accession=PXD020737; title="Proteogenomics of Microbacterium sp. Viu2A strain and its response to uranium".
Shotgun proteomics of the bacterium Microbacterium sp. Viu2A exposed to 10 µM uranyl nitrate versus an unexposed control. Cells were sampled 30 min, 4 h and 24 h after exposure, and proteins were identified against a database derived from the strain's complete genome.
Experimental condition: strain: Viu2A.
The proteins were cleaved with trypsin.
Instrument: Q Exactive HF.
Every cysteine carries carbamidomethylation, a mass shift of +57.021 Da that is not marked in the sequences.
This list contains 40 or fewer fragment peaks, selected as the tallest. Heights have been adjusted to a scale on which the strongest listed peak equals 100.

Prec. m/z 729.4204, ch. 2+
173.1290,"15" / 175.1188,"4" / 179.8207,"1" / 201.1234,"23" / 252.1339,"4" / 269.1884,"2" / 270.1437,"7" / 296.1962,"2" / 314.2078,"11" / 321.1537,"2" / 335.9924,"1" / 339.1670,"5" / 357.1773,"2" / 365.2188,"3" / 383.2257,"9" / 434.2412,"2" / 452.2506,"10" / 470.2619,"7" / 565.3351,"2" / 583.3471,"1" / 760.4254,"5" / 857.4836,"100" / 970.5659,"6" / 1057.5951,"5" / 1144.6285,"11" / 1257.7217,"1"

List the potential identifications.
1) SLLSSIPGAAVTSVR (prob. 99%)

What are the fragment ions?
- 173.1290: a2
- 175.1188: y1
- 201.1234: b2
- 296.1962: b3-H2O
- 314.2078: b3
- 383.2257: b4-H2O
- 470.2619: b5-H2O
- 583.3471: b6-H2O
- 760.4254: y8
- 857.4836: y9
- 970.5659: y10
- 1057.5951: y11
- 1144.6285: y12
- 1257.7217: y13

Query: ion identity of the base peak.
The ion observed at m/z 857.4836 is y9. It represents the last 9 residues (PGAAVTSVR), charge 1+.

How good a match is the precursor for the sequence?
The expected m/z is 729.4197, making the error +0.9 ppm.

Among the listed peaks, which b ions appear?
b2 and b3.

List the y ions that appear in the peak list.
y1, y8, y9, y10, y11, y12 and y13.